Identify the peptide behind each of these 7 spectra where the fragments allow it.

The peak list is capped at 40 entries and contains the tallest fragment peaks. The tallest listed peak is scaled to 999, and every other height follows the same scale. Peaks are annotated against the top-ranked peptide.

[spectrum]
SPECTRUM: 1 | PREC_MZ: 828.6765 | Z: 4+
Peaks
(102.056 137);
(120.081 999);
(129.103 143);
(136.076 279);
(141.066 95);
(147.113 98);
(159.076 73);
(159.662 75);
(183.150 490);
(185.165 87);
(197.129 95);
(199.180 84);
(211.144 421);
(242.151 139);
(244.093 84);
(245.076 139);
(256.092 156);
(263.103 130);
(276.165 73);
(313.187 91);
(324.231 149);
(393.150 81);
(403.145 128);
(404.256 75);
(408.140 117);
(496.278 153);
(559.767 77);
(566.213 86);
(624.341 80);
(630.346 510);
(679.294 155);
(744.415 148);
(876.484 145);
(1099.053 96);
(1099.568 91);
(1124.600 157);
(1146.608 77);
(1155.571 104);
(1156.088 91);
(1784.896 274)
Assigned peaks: 147.113: y1+ | 404.256: y3+ | 1124.600: y10+ | 1099.053: y22++ | 1155.571: y23++ | 159.076: b2+ | 403.145: b4+ | 566.213: b5+ | 679.294: b6+ | 129.103: y1-H2O+ | 1146.608: y23-H2O++ | 141.066: b2-H2O+ | 256.092: b3-H2O+ | 242.151: internal-GAL | 244.093: internal-DGA | 324.231: internal-IIP | 408.140: internal-DEY | 496.278: internal-PIIGD | 102.056: Imm-E | 136.076: Imm-Y
Plausible peptides:
* GTDEYIIPIIGDGALTGGMALEALNHIGDEKK | 90%
Formula: C145H235N37O49S
Theoretical neutral mass: 3310.6755 Da

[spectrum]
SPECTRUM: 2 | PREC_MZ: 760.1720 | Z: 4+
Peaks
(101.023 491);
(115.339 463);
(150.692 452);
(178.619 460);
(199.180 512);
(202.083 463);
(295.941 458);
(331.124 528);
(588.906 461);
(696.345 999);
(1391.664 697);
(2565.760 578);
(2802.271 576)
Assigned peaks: 202.083: b2+ | 331.124: b3+
Plausible peptides:
* SNEVPRVLNGLGIAIISTSQGVLTDKEAR | 60%
* something else | 40%

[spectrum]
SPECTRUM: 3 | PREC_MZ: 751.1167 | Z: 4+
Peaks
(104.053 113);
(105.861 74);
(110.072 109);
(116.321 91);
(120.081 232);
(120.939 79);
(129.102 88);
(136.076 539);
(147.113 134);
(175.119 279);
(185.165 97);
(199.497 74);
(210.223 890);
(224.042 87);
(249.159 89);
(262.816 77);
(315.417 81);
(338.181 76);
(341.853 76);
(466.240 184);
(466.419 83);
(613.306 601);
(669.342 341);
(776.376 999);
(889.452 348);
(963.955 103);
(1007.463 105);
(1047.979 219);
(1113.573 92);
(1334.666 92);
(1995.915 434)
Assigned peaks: 175.119: y1+ | 338.181: y2+ | 466.240: y3+ | 613.306: y4+ | 776.376: y5+ | 889.452: y6+ | 669.342: b6+ | 963.955: b18++ | 1007.463: b19++ | 1995.915: b19-H2O+ | 1047.979: b20-H2O++ | 104.053: Imm-M | 110.072: Imm-H | 120.081: Imm-F | 136.076: Imm-Y
Plausible peptides:
* RPGMNLLSSMQMIAHGSDSVLYFQYR | 90%
Formula: C131H205N37O38S3
Theoretical neutral mass: 3000.4408 Da

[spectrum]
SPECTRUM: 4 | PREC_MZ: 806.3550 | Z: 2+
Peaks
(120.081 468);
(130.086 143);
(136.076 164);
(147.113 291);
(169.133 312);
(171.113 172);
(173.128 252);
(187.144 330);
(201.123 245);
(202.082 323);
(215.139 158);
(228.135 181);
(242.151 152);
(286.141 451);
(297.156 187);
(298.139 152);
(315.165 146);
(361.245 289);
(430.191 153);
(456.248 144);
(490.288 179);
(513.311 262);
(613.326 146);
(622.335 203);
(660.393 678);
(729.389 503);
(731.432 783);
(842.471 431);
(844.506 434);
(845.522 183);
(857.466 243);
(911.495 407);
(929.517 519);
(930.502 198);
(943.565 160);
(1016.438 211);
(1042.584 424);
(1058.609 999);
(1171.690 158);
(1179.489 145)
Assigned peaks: 147.113: y1+ | 1016.438: y8+ | 171.113: b2+ | 286.141: b3+ | 130.086: y1-NH3+ | 201.123: y2-NH3+ | 315.165: y3-H2O+ | 120.081: Imm-F | 136.076: Imm-Y
Plausible peptides:
* LGDFYEMFFEDAK | 90%
Formula: C76H102N14O23S
Theoretical neutral mass: 1610.6963 Da

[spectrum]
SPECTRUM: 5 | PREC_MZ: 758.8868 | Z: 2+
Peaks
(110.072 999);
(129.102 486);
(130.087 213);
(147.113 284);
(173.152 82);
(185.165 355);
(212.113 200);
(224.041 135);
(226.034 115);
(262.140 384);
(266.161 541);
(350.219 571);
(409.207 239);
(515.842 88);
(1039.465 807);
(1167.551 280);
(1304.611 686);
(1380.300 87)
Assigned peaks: 147.113: y1+ | 262.140: y2+ | 409.207: y3+ | 1039.465: y9+ | 1167.551: y10+ | 1304.611: y11+ | 350.219: b3+ | 129.102: y1-H2O+ | 130.087: y1-NH3+ | 185.165: a2+ | 266.161: internal-HK | 110.072: Imm-H
Plausible peptides:
* LVHKGEDLTDFDK | 99%
Formula: C67H105N17O23
Theoretical neutral mass: 1515.7569 Da

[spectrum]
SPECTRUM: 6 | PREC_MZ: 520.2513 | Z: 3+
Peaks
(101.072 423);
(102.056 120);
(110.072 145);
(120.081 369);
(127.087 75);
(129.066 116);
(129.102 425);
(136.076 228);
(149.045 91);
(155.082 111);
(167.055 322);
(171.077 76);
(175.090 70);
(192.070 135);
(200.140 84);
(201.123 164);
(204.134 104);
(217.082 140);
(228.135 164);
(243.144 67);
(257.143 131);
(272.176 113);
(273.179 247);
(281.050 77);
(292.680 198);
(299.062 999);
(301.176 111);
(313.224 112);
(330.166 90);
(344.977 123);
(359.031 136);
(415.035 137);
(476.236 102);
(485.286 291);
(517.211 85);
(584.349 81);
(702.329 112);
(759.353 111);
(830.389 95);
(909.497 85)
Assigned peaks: 476.236: y4+ | 702.329: y6+ | 759.353: y7+ | 830.389: y8+ | 517.211: b5+ | 129.102: y1-H2O+ | 175.090: a2+ | 101.072: Imm-Q | 102.056: Imm-E
Plausible peptides:
* MAAQDVLAGPEAEEK | 90%
Formula: C65H107N17O25S
Theoretical neutral mass: 1557.7345 Da

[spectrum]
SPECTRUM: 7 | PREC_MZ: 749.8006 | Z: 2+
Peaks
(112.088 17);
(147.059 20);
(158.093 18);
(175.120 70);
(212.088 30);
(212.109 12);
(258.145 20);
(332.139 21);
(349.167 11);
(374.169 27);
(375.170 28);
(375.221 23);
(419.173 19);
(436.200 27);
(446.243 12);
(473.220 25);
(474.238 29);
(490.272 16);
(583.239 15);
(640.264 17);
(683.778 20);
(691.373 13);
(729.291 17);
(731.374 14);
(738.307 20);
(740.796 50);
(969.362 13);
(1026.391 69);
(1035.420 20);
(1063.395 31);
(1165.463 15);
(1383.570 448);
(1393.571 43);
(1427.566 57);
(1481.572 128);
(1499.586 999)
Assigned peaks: 175.120: y1+ | 349.167: y2+ | 436.200: y3+ | 738.307: y5+ | 969.362: y7+ | 1026.391: y8+ | 1383.570: y11+ | 1063.395: b9+ | 158.093: y1-NH3+ | 332.139: y2-NH3+ | 419.173: y3-NH3+ | 1165.463: y9-NH3+ | 583.239: y9-NH3++ | 640.264: y10-NH3++ | 683.778: y11-NH3++ | 740.796: precursor-H2O++ | 112.088: Imm-R-NH3
Plausible peptides:
* DSNRGGC[+71.0371]C[+71.0371]QSC[+71.0371]R | 90%

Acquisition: The sample analysed here came from Bacillus subtilis subsp. subtilis str. 168. Digest: trypsin. MS/MS acquired on Q Exactive.